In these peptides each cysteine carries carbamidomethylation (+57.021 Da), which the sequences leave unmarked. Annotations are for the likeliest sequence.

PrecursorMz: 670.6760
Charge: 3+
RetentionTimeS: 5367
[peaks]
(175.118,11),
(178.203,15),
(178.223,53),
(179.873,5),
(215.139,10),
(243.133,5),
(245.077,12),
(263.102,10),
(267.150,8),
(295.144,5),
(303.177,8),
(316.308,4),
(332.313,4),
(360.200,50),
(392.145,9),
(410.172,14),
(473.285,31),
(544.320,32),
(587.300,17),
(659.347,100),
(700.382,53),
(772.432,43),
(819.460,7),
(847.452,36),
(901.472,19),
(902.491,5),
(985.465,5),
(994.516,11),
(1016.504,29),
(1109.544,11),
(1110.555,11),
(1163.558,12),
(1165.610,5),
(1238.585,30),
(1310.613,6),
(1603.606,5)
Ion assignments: {"y1": 175.118, "int. EI-28": 215.139, "int. EI": 243.133, "int. DE": 245.077, "int. FD": 263.102, "int. FF-28": 267.150, "int. FF": 295.144, "y3": 303.177, "y4": 360.200, "int. FDE": 392.145, "int. FFD": 410.172, "y5": 473.285, "y6": 544.320, "b4": 587.300, "y7": 659.347, "b5": 700.382, "y8": 772.432, "a6": 819.460, "b6": 847.452, "y9": 901.472, "b7": 994.516, "y10": 1016.504, "b8": 1109.544, "b8 iso1": 1110.555, "y11": 1163.558, "b9": 1238.585}
Candidates: {"K(+114.04)ACLIFFDEIDAIGGAR": 0.99}
Formula: C89H140N24O27S | Precursor error: +1.1 ppm | Intensity explained: 84% | Cleavages seen: 12 of 16 | From protein: 26S proteasome regulatory subunit 7 (PSMC2, P35998) | Order taken from the database: K1-L4, G15-A16

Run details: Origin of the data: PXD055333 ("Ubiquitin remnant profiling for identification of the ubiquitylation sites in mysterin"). Sample organism: Homo sapiens. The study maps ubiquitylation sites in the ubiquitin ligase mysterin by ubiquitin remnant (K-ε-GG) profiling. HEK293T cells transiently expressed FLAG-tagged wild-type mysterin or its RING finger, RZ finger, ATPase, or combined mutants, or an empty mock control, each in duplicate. Proteolysis: trypsin. MS2 spectra: HCD, acquired on Orbitrap Fusion Lumos.